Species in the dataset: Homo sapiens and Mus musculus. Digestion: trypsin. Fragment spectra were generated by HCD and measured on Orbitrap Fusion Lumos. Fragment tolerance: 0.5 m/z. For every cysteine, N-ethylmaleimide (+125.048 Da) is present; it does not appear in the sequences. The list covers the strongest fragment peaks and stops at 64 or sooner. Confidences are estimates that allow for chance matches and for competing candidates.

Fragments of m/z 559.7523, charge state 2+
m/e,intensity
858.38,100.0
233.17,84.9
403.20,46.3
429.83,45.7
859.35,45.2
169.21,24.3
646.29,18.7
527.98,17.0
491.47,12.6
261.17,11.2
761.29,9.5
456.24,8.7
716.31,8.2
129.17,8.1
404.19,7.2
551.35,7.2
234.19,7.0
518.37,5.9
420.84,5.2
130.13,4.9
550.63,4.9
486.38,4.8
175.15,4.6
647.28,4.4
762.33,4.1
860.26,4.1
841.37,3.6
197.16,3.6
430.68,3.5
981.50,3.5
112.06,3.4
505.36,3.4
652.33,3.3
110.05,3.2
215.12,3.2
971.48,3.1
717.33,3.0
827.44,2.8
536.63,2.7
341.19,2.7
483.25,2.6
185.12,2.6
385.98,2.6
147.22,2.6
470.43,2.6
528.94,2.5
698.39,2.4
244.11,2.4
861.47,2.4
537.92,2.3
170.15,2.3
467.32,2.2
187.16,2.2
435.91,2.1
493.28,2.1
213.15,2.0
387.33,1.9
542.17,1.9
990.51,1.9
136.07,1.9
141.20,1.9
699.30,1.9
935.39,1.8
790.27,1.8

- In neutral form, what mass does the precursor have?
  The m/z less the proton mass (1.00728), all multiplied by 2, is 1117.490 Da.

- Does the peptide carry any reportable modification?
  Yes, it is modified: oxidation on M1.

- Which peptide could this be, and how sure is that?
  M[+15.9949]LPDKDCR (confident, 99%)

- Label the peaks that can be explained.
  175.15 (y1+) | 233.17 (a2+) | 261.17 (b2+) | 403.20 (y2+) | 404.19 (y2+ iso1) | 429.83 (y6++) | 486.38 (y7++) | 646.29 (y4+) | 647.28 (y4+ iso1) | 698.39 (b6-H2O+) | 716.31 (b6+) | 717.33 (b6+ iso1) | 761.29 (y5+) | 762.33 (y5+ iso1) | 841.37 (y6-NH3+) | 858.38 (y6+) | 859.35 (y6+ iso1) | 971.48 (y7+)

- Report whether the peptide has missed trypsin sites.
  1; cleavage was missed after K5.

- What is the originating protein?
  Cofilin-1 (CFL1, P23528, Homo sapiens), residues 74 to 81 (not unique: other genes encoding it, 1).

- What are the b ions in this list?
  b2 and b6.